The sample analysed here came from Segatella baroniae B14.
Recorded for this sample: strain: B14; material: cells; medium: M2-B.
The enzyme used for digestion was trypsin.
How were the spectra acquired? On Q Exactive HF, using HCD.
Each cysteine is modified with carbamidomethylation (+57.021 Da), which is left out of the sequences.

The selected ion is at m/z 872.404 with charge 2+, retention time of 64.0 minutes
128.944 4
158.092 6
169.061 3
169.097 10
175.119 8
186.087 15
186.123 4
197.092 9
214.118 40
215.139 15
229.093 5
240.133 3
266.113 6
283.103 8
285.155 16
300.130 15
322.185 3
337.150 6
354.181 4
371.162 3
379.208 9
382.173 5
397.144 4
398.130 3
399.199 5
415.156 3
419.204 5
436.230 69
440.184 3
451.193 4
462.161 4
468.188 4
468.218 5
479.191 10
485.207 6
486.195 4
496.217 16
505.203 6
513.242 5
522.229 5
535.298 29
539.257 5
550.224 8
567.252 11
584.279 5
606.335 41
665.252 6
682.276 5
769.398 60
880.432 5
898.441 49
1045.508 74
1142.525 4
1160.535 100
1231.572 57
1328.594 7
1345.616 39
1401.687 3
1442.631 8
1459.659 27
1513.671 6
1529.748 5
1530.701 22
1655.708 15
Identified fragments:
y1 +R: 175.12
y2 +F: 322.19
y3 +G: 379.21
y4 +G: 436.23
y5 +V: 535.30
y6 +A: 606.34
y7 +Y: 769.40
y8 +E: 898.44
y9 +F: 1045.51
y10 +D: 1160.54
y11 +A: 1231.57
y12 +N: 1345.62
y13 +N: 1459.66
y14 +A: 1530.70
b2 +VN: 214.12
b3 +A: 285.16
b4 +N: 399.20
b5 +N: 513.24
b6 +A: 584.28
y1-NH3: 158.09
y4-NH3: 419.20
y8-H2O: 880.43
y10-H2O: 1142.53
y12-NH3: 1328.59
y13-NH3: 1442.63
y14-NH3: 1513.67
b2-NH3: 197.09
b4-NH3: 382.17
b5-NH3: 496.22
b6-NH3: 567.25
b7-NH3: 682.28
a2: 186.12
internal NA: 186.09
internal NN: 229.09
internal NAN: 300.13
internal NNAD: 415.16
internal FEY: 440.18
Suggested sequence: VNANNADFEYAVGGFR
How sure: 99%
Could also be: none
Modifications: none | Molecular formula: C77H110N22O25 | Theoretical neutral mass: 1742.8012 Da | Matched intensity: 83% | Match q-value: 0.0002 | From protein: Uncharacterized protein (PBR_0173, D8DZW6) | Location: 95-110 | Precursor neutral mass: 1742.793 Da